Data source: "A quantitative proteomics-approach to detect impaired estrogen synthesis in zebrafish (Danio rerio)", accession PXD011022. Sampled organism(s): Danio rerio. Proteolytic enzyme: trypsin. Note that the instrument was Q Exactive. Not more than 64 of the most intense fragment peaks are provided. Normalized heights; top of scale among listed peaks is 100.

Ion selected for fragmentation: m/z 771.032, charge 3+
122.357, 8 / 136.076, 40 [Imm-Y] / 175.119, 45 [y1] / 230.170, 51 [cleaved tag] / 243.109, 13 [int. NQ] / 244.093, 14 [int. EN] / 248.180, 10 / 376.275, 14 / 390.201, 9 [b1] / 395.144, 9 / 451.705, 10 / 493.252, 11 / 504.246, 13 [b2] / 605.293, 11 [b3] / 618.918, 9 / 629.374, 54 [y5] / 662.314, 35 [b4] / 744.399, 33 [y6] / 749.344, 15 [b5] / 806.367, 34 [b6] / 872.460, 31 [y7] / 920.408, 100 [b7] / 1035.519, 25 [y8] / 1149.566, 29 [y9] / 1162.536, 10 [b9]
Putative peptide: (+229.16)-C(+57.02)NTGSGNIENYQDINQVR 0.99
Elemental formula: C91[13C]4H152N29[15N]O35S | Monoisotopic mass: 2310.0862 Da | Cleavages seen: 13 of 17 | Protein match: Alpha-amylase (amy2a, Q6P5J0) | Neutral mass: 2310.074 Da | Order taken from the database: I8-E9, I14-V17